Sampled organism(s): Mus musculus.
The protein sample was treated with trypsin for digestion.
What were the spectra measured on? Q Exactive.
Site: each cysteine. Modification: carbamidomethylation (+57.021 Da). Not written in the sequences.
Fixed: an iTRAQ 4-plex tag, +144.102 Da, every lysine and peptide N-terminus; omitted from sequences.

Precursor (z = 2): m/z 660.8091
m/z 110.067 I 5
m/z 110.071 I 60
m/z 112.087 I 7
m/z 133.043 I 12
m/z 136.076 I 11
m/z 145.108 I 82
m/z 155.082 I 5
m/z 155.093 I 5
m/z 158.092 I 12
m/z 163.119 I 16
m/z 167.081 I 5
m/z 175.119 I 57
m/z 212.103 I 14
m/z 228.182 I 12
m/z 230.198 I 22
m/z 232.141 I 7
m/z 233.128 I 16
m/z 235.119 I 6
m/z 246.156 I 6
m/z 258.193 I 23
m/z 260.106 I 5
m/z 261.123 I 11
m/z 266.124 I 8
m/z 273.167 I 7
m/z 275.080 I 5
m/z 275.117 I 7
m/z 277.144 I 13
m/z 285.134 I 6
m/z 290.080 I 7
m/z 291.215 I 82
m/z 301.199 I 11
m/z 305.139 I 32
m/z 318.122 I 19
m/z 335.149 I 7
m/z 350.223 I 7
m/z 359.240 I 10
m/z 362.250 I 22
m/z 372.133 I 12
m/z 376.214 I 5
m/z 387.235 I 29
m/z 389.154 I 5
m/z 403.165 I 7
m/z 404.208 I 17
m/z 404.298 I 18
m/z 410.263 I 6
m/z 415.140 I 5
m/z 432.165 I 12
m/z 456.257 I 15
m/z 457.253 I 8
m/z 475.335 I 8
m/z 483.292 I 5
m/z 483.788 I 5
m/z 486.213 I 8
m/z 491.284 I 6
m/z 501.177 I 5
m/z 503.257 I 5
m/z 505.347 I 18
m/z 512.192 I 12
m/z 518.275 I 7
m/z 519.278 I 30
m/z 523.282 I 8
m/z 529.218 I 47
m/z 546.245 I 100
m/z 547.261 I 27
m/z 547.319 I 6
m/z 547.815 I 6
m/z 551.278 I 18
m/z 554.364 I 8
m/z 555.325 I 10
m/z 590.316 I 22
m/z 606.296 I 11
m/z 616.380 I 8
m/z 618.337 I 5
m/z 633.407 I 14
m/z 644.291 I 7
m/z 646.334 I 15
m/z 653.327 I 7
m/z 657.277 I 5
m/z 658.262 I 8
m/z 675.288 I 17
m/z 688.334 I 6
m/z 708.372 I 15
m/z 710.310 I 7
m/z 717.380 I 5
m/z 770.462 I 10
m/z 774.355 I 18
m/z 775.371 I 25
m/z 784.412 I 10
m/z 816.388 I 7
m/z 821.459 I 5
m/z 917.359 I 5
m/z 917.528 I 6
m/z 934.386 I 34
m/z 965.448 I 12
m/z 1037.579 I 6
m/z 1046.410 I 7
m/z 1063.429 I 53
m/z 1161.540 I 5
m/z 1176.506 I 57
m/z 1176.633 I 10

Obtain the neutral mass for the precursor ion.
The expression (m/z − 1.00728) × 2 evaluates to 1319.604 Da.

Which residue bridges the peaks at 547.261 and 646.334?
Subtraction gives 99.073, which matches the residue mass of valine (V) (99.068).

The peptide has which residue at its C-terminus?
R = arginine.

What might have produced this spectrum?
* LECVEPNCR [secure, 99%]

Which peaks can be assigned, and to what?
112.087: immonium R-NH3
133.043: immonium C(cam)
145.108: cleaved tag
158.092: y1-NH3
175.119: y1
230.198: a1
258.193: b1
318.122: y2-NH3
335.149: y2
359.240: a2
372.133: PNC internal
387.235: b2
432.165: y3-NH3
501.177: EPNC internal
529.218: y4-NH3
546.245: y4
547.261: b3
618.337: a4
646.334: b4
657.277: y5-H2O
658.262: y5-NH3
675.288: y5
774.355: y6
775.371: b5
917.359: y7-NH3
934.386: y7
1046.410: y8-NH3
1063.429: y8

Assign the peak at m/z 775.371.
What appears at m/z 775.371 is b5, namely the first 5 residues (LECVE), charge 1+.

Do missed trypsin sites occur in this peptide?
No.